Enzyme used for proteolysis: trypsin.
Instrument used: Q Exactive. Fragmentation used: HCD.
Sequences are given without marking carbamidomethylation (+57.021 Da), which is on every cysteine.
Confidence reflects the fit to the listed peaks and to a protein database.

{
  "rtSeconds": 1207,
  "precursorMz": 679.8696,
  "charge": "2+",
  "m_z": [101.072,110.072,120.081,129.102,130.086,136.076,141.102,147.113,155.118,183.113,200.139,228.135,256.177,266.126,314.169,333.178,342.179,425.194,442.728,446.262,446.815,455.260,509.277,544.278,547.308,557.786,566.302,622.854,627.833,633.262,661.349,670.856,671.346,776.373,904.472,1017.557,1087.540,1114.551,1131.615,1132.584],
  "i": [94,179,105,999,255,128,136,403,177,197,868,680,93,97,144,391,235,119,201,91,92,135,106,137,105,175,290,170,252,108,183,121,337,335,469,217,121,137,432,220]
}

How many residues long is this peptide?
Residue count: 12.

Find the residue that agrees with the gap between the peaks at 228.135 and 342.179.
Gap: 114.044 | Match: asparagine (N) | Residue mass: 114.043

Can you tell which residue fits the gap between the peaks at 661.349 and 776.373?
Peak-to-peak difference 115.024; matches aspartate (D), residue mass 115.027.

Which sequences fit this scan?
NLNLKDNTIGEK (confidence 99%)

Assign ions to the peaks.
- y1-H2O, 129.10
- y1-NH3, 130.09
- y1, 147.11
- a2, 200.14
- b2, 228.14
- y3, 333.18
- b3, 342.18
- y4, 446.26
- b4, 455.26
- y9(2+), 509.28
- y5, 547.31
- y10-NH3(2+), 557.79
- y10(2+), 566.30
- y11(2+), 622.85
- y6, 661.35
- precursor-H2O(2+), 670.86
- precursor-NH3(2+), 671.35
- y7, 776.37
- y8, 904.47
- y9, 1017.56
- y10, 1131.62

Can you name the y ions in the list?
y1, y3, y4, y5, y6, y7, y8, y9, y10 and y11.

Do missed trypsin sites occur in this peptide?
It contains 1, located after K5.